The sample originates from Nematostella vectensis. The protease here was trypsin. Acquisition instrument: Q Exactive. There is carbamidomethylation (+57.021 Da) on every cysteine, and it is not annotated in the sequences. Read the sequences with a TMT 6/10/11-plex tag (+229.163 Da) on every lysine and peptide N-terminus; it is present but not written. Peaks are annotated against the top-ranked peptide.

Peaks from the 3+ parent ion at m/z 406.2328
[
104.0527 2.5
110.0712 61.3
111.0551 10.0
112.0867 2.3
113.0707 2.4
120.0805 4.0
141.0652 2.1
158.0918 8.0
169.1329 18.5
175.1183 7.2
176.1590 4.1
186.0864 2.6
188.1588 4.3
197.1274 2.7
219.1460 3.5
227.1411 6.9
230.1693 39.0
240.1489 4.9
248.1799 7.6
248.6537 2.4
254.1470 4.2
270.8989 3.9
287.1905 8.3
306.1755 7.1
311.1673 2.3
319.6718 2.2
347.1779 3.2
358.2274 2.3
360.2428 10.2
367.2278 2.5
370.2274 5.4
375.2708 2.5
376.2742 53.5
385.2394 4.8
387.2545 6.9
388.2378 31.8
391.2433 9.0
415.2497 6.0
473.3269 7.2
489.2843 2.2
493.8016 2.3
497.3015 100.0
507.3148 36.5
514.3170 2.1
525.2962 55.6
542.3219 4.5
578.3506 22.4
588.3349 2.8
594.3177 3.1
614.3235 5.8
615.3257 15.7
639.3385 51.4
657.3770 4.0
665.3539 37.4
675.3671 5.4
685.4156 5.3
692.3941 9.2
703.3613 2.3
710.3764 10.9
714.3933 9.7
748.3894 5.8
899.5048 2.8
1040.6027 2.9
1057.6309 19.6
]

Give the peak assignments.
- 376.2742: y1 +K
- 507.3148: y2 +M
- 578.3506: y3 +A
- 692.3941: y4 +N
- 287.1905: b1 +G
- 388.2378: b2 +T
- 525.2962: b3 +H
- 639.3385: b4 +N
- 710.3764: b5 +A
- 675.3671: y4-NH3
- 370.2274: b2-H2O
- 254.1470: b3-H2O²⁺
- 311.1673: b4-H2O²⁺
- 347.1779: b5-NH3²⁺
- 360.2428: a2
- 497.3015: a3
- 158.0918: int(NA-CO)
- 186.0864: int(NA)
- 104.0527: immonium M
- 110.0712: immonium H
- 230.1693: tag ion

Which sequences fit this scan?
  GTHNAMK	confident

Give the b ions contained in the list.
b1, b2, b3, b4 and b5.

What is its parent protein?
Electron transfer flavoprotein-ubiquinone oxidoreductase (NEMVEDRAFT_v1g228390, A7RNA5), residues 389 to 395.